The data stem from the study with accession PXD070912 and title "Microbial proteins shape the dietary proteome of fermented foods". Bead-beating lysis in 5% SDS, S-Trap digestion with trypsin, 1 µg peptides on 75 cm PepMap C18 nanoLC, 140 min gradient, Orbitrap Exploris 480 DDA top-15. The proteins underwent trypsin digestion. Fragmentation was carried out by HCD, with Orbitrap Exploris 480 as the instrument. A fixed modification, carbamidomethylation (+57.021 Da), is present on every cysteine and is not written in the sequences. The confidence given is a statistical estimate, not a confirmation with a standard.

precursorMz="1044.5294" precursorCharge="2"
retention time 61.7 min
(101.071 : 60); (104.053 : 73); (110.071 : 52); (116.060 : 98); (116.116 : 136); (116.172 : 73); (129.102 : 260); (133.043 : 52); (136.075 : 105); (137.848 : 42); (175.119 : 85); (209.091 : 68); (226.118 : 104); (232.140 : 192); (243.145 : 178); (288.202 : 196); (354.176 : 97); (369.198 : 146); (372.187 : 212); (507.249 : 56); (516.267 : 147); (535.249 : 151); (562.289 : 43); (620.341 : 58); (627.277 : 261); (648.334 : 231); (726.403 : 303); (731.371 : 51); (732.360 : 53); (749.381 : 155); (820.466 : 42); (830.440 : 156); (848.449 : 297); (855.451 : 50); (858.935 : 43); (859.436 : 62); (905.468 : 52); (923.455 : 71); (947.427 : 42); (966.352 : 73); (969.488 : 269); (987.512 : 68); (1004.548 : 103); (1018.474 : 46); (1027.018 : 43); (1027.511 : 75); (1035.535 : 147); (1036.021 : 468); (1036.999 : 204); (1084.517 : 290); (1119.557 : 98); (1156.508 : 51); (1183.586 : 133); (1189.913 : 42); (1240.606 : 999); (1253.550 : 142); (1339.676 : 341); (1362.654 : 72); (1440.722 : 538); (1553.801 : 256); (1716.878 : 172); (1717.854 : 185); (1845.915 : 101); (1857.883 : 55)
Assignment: NKEYLTVGVDNEPIFHGR
Confidence: 99%
Not ruled out: none close
Mods: none; Calculated mass: 2087.0436 Da; Explained intensity: 73%; Backbone bonds with an ion: 16 of 17; Measured neutral mass: 2087.044 Da; Residues the ladder does not order: P13-I14
Fragment annotation:
y1 +R	175.12
y2 +G	232.14
y3 +H	369.20
y4 +F	516.27
y6 +PI	726.40
y7 +E	855.45
y8 +N	969.49
y9 +D	1084.52
y10 +V	1183.59
y11 +G	1240.61
y12 +V	1339.68
y13 +T	1440.72
y14 +L	1553.80
y15 +Y	1716.88
y15(2+)	858.94
y16 +E	1845.92
y16(2+)	923.46
y17(2+) +K	987.51
b2 +NK	243.15
b3 +E	372.19
b4 +Y	535.25
b5 +L	648.33
b6 +T	749.38
b7 +V	848.45
b8 +G	905.47
b9 +V	1004.55
b10 +D	1119.56
b12 +NE	1362.65
b2-NH3	226.12
b3-H2O	354.18
b6-H2O	731.37
b6-NH3	732.36
b7-H2O	830.44
a5	620.34
precursor-NH3(2+)	1036.02
Imm-H	110.07
Imm-Y	136.08
y15(2+) 13C	859.44